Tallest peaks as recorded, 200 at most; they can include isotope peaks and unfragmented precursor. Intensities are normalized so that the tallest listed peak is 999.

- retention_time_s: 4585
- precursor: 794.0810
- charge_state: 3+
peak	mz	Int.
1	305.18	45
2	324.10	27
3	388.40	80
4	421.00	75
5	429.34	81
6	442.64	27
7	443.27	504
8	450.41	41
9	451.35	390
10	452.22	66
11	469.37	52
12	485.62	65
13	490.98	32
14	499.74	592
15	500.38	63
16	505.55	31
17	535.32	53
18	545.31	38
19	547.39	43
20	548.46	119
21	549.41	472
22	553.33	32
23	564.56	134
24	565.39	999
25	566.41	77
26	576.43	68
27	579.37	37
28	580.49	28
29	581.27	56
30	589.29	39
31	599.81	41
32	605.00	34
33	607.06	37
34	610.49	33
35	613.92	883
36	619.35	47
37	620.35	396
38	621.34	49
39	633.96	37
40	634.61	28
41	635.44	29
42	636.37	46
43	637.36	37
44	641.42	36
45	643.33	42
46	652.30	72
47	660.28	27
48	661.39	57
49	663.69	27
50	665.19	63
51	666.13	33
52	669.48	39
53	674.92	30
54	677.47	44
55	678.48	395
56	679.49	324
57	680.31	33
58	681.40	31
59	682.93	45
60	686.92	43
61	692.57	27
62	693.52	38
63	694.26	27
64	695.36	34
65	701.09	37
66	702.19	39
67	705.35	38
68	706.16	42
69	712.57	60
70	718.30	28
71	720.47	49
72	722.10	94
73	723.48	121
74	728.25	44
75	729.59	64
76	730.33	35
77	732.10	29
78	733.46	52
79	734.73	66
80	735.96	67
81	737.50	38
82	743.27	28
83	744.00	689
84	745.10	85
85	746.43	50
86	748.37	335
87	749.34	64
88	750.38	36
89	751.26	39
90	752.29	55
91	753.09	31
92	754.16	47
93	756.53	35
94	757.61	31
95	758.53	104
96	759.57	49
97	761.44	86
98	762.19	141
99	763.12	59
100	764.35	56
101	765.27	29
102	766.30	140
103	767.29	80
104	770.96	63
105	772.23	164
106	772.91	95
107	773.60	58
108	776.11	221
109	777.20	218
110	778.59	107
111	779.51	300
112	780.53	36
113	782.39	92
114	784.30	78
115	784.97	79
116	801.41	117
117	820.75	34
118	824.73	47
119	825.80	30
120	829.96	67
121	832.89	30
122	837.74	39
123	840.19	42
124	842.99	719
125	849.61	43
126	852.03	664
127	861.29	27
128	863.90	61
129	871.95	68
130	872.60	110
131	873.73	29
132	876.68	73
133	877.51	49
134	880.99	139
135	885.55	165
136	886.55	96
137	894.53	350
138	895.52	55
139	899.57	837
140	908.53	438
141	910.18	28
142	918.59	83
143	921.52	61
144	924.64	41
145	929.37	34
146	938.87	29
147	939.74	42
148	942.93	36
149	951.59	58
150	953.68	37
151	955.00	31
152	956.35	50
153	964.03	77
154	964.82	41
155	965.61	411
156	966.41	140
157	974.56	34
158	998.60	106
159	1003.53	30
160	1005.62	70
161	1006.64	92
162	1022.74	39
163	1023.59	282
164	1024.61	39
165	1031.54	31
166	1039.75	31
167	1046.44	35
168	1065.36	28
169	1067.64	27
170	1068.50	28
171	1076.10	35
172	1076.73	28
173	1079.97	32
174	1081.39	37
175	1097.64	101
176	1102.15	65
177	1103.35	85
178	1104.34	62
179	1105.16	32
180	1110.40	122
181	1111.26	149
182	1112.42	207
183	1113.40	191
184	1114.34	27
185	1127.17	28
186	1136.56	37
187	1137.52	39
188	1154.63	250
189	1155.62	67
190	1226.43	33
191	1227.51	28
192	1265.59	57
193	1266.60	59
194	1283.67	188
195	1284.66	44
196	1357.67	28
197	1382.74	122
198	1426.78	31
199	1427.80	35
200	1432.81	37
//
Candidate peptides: {"(+304.21)-AEDQHLVEMEDTLNK(+304.21)": "99%"}
Mods: a TMTpro tag on the N-terminus and a TMTpro tag on K15
Bonds covered: 12 of 14
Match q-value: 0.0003
Protein: CAP-Gly domain-containing linker protein 1 (CLIP1, P30622)
Position in protein: 720-734
Precursor neutral mass: 2379.221 Da
Fragment ions:
451.35,y1
565.39,y2
678.48,y3
779.51,y4
894.53,y5
1023.59,y6
1154.63,y7
1283.67,y8
1382.74,y9
880.99,y12++
620.35,b3
748.37,b4
885.55,b5
443.27,b5++
998.60,b6
499.74,b6++
1097.64,b7
549.41,b7++
613.92,b8++
1357.67,b9
744.00,b10++
801.41,b11++
852.03,b12++
908.53,b13++
965.61,b14++
548.46,y2-NH3
761.44,y4-H2O
1006.64,y6-NH3
842.99,b12-H2O++
899.57,b13-H2O++
452.22,y1 isotope
566.41,y2 isotope
621.34,b3 isotope
749.34,b4 isotope
780.53,y4 isotope
886.55,b5 isotope
895.52,y5 isotope
1024.61,y6 isotope
1155.62,y7 isotope
1284.66,y8 isotope

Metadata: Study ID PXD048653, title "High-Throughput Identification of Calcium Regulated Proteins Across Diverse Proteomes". The biological material was derived from Homo sapiens. Recorded for this sample: strain: HEK293T; material: cell lysate, soluble fraction after heating; treatment: thermal gradient 42-62 °C (PISA); fraction: 3. Digest: trypsin. Instrument = Orbitrap Eclipse; fragmentation = CID. Fragments were measured at unit resolution, so match them within 0.5 m/z.